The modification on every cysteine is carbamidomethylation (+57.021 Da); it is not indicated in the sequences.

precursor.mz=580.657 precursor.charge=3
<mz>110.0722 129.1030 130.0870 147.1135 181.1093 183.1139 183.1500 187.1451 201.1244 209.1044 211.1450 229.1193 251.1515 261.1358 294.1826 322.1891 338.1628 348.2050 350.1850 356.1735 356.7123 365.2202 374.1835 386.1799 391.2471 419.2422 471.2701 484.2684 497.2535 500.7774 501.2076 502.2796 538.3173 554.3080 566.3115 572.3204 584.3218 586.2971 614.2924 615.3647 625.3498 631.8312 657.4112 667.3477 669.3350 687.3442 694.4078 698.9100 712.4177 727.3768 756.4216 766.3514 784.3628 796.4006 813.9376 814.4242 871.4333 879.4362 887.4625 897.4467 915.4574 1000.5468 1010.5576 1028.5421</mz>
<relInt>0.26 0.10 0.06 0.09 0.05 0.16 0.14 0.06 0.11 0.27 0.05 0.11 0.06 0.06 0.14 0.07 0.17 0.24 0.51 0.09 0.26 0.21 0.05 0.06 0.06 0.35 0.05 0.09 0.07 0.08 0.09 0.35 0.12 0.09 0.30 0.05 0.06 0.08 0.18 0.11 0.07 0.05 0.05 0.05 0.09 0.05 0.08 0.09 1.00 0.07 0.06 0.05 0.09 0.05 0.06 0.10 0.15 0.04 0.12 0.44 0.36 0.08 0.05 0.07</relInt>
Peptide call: LDDNRISTIPLHAFK
Reliability: 99%
Mods: none; Elemental formula: C78H126N22O23; Taxon: Homo sapiens
Peak labels:
* 147.1135 = y1+
* 294.1826 = y2+
* 365.2202 = y3+
* 183.1139 = y3++
* 502.2796 = y4+
* 615.3647 = y5+
* 712.4177 = y6+
* 356.7123 = y6++
* 698.9100 = y12++
* 756.4216 = y13++
* 813.9376 = y14++
* 229.1193 = b2+
* 614.2924 = b5+
* 727.3768 = b6+
* 915.4574 = b8+
* 1028.5421 = b9+
* 129.1030 = y1-H2O+
* 130.0870 = y1-NH3+
* 484.2684 = y4-H2O+
* 796.4006 = b7-H2O+
* 897.4467 = b8-H2O+
* 201.1244 = a2+
* 586.2971 = a5+
* 887.4625 = a8+
* 1000.5468 = a9+
* 181.1093 = HA-CO internal
* 183.1500 = IP-CO internal
* 209.1044 = HA internal
* 211.1450 = IP internal
* 251.1515 = LH internal
* 322.1891 = LHA internal
* 348.2050 = PLH internal
* 356.1735 = HAF internal
* 386.1799 = DNR internal
* 419.2422 = PLHA internal
* 471.2701 = NRIS internal
* 501.2076 = DDNR internal
* 566.3115 = PLHAF internal
* 110.0722 = imm. H

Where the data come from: Derived from Homo sapiens. Enzyme: trypsin. Fragmentation was done with HCD.